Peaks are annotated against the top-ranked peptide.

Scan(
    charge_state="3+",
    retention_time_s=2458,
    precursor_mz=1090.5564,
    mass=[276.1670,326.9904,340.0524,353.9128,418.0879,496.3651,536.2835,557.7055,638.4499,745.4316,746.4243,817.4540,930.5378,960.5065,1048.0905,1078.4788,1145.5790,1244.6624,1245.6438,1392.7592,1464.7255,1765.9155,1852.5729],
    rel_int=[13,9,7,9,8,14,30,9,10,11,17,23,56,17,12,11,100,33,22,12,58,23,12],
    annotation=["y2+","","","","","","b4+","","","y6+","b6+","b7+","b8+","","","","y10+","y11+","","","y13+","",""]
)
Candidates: {"[+57.0215]-HLDIPIAISDATSLTEAGYVGEDVENILTR": 0.25, "H[+57.0215]LDIPIAISDATSLTEAGYVGEDVENILTR": 0.10}
Observed mass: 3268.647 Da

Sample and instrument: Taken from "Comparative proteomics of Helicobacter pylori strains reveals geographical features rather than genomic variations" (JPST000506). The proteins were cleaved with trypsin.